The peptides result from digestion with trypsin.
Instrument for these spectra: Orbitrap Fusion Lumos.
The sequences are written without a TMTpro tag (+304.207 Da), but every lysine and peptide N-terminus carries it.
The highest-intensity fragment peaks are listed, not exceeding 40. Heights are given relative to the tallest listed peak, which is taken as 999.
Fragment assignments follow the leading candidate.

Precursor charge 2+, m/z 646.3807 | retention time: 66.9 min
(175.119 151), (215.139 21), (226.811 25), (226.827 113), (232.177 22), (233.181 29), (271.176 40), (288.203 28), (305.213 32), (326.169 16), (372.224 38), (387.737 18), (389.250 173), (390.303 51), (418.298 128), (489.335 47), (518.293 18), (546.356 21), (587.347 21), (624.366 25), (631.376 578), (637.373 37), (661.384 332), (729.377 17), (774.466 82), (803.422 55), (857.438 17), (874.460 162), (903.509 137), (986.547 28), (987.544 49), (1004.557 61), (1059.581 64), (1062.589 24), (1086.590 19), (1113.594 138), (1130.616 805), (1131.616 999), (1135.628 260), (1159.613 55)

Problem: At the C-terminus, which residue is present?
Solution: That is arginine (R).

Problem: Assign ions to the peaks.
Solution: 175.119 = y1 | 288.203 = y2 | 389.250 = y3 | 518.293 = y4 | 631.376 = y5 | 803.422 = y7 | 874.460 = y8 | 418.298 = b1 | 489.335 = b2 | 546.356 = b3 | 661.384 = b4 | 774.466 = b5 | 903.509 = b6 | 1004.557 = b7 | 271.176 = y2-NH3 | 372.224 = y3-NH3 | 729.377 = y6-NH3 | 857.438 = y8-NH3 | 986.547 = b7-H2O | 390.303 = a1 | 637.373 = parent-H2O++ | 215.139 = int(TL) | 305.213 = tag ion

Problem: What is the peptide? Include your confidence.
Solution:
1) LAGDLETLR - 0.99

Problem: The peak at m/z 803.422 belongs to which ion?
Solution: Ion: y7. m/z: 803.422. Corresponds to the last 7 residues (GDLETLR), charge 1+.

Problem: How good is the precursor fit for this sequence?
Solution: Error in ppm: 0.0 (calculated m/z 646.3807).